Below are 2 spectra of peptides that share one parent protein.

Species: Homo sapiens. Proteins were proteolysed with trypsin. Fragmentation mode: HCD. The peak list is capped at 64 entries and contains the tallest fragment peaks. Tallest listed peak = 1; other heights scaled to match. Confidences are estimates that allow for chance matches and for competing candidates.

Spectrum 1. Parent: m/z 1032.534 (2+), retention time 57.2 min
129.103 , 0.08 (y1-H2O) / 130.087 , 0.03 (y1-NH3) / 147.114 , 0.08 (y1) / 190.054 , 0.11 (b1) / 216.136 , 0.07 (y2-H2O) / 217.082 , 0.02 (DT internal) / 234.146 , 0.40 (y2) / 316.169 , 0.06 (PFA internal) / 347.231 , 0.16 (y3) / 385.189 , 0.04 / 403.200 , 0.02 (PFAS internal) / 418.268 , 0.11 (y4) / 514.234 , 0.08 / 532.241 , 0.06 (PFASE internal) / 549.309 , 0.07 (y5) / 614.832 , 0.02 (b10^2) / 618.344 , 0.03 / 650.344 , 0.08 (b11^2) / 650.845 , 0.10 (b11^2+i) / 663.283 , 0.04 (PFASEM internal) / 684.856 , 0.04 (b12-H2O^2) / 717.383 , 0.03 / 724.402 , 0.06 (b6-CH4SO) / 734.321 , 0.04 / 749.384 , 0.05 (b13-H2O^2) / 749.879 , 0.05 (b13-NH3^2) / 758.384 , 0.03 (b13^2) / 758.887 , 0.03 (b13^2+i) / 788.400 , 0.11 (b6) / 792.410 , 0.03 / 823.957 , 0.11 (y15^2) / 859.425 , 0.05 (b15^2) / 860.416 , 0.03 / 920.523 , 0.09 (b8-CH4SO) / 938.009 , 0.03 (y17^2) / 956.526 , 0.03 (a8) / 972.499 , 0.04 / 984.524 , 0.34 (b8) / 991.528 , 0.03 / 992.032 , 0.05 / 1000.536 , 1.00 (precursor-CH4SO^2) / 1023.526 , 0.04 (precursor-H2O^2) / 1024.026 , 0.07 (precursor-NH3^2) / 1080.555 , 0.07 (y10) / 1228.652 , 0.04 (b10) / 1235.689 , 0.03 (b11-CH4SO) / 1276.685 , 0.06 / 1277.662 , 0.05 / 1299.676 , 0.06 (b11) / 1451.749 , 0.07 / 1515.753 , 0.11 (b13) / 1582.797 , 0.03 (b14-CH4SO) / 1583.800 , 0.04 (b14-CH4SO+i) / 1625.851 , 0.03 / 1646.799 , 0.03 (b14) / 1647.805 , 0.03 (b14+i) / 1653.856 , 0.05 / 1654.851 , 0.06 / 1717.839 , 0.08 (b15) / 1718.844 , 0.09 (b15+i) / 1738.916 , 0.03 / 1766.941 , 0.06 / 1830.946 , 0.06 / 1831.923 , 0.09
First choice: (ac)-M(ox)IDTLRPVPFASEMAISK
Match confidence: confident

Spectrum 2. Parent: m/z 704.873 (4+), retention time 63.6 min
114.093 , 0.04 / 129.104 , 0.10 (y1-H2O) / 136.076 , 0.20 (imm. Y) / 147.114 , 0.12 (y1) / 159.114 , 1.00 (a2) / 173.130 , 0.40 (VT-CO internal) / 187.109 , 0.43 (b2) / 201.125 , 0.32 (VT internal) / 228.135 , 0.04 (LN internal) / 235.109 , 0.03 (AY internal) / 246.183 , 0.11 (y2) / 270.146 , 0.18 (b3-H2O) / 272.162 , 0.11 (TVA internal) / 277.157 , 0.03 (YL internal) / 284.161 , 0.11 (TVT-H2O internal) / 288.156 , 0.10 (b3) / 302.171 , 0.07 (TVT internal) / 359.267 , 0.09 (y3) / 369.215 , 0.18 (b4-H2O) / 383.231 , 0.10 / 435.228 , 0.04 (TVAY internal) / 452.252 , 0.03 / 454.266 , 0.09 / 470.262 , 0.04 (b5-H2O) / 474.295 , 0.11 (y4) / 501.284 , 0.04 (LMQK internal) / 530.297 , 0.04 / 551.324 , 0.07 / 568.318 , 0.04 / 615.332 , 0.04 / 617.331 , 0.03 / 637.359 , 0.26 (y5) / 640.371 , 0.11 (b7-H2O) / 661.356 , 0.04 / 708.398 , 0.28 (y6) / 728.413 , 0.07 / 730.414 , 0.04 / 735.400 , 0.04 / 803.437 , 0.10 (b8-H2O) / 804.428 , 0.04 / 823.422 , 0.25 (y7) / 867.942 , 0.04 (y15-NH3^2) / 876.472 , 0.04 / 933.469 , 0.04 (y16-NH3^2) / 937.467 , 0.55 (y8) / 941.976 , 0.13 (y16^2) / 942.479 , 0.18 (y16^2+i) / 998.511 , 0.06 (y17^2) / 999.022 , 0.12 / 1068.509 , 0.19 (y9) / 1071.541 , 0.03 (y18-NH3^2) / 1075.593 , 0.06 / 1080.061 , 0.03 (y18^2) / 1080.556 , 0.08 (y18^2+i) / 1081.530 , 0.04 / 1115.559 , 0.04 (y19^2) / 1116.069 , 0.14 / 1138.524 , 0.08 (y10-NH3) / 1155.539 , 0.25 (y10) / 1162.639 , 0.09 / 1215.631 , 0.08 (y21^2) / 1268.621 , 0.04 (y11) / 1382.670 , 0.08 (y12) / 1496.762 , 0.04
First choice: SVTVTVAYLMQKLNLSMNDAYDIVK
Match confidence: confident

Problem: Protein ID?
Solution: Dual specificity protein phosphatase 6 (DUSP6, Q16828).

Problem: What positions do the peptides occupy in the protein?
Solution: MIDTLRPVPFASEMAISK (1-18), SVTVTVAYLMQKLNLSMNDAYDIVK (300-324).

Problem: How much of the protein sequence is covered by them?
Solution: 11% coverage, from 43 of 381 residues.